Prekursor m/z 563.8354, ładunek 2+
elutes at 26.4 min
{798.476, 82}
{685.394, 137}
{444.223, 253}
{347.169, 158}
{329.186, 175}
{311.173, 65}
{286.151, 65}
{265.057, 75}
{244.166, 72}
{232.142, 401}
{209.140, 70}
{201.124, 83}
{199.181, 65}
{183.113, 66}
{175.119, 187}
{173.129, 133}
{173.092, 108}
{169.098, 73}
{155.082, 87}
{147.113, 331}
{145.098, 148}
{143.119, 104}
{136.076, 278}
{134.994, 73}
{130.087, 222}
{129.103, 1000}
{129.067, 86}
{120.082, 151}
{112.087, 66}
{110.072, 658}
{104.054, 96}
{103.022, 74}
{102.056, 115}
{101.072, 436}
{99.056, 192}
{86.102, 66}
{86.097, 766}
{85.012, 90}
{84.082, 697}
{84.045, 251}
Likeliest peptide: LSQLIKPN[Deamidated]GR
Est. probability: 99%
Modifications: deamidation on N8 | Formula: C49H87N15O15 | Precursor error: +5.0 ppm | Share of listed intensity explained: 48% | Protein: 3-hydroxy-5-phosphonooxypentane-2,4-dione thiolase (fba, Q1Q2R8) | Protein positions: 9-18 | Taxon: Kuenenia stuttgartiensis | Neutral mass: 1125.656 Da
Identified fragments: 86.097 -> Imm-L/I, 84.082 -> Imm-K-NH3, 101.072 -> Imm-Q, 232.142 -> y2, 444.223 -> y4, 84.045 -> Imm-Q-NH3, 175.119 -> y1, 329.186 -> b3, 347.169 -> y3, 685.394 -> y6, 173.129 -> a2, 201.124 -> b2, 798.476 -> y7, 183.113 -> b2-H2O, 112.087 -> Imm-R-NH3, 311.173 -> b3-H2O

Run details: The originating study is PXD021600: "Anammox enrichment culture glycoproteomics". Organisms in this study: Candidatus Kuenenia stuttgartensis and Candidatus Brocadia sapporoensis. The sample: material: enrichment culture biomass. Enzymatic digestion was performed using trypsin. Spectra from Q Exactive, fragmentation method HCD.